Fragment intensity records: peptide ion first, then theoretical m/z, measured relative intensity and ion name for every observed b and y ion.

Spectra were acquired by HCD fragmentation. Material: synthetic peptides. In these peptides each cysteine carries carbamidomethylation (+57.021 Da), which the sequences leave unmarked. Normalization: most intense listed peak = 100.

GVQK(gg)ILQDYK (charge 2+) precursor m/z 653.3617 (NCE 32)
147.113	28	y1
157.097	22	b2
285.156	18	b3
310.176	92	y2
425.203	45	y3
511.287	3	y7++
527.294	19	b4
553.262	49	y4
575.317	17	y8++
624.851	8	y9++
640.378	19	b5
666.346	100	y5
753.462	8	b6
779.430	89	y6
881.520	5	b7
996.547	6	b8
1021.568	61	y7
1149.626	20	y8
1159.611	2	b9

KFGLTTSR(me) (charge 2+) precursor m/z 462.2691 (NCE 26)
189.135	4	y1
276.167	16	y2
333.192	2	b3
377.214	6	y3
398.222	3	y7++
446.276	5	b4
478.262	29	y4
591.346	8	y5
648.367	100	y6
795.436	98	y7

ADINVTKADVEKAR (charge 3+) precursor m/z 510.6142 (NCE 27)
175.119	4	y1
187.071	17	b2
187.629	1	y3++
246.156	3	y2
252.150	1	y4++
300.155	8	b3
301.685	13	y5++
359.198	3	y6++
374.251	7	y3
394.717	3	y7++
414.198	8	b4
458.764	9	y8++
464.740	2	b9++
503.294	11	y4
509.288	62	y9++
513.267	5	b5
514.275	2	b10++
558.822	40	y10++
602.362	5	y5
614.314	1	b6
615.844	100	y11++
672.386	35	y12++
717.389	4	y6
729.899	16	y13++
742.409	1	b7
788.426	8	y7
916.521	1	y8
928.473	4	b9
1017.569	3	y9

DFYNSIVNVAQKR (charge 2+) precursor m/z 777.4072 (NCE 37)
175.119	35	y1
263.103	58	b2
303.214	10	y2
407.748	3	y7++
426.166	12	b3
431.272	10	y3
464.290	1	y8++
502.310	34	y4
507.806	3	y9++
540.209	5	b4
564.828	3	y10++
601.378	17	y5
627.241	11	b5
646.359	3	y11++
715.421	64	y6
814.489	100	y7
927.573	35	y8
1014.605	45	y9
1128.648	39	y10
1291.712	10	y11

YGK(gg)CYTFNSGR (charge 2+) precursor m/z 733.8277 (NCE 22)
175.119	5	y1
232.140	8	y2
319.172	16	y3
433.215	18	y4
463.230	65	b3
580.284	31	y5
623.261	23	b4
623.785	75	y9++
652.296	40	y10++
681.331	43	y6
786.324	24	b5
844.395	50	y7
887.372	21	b6
1004.425	100	y8
1034.440	15	b7
1148.483	6	b8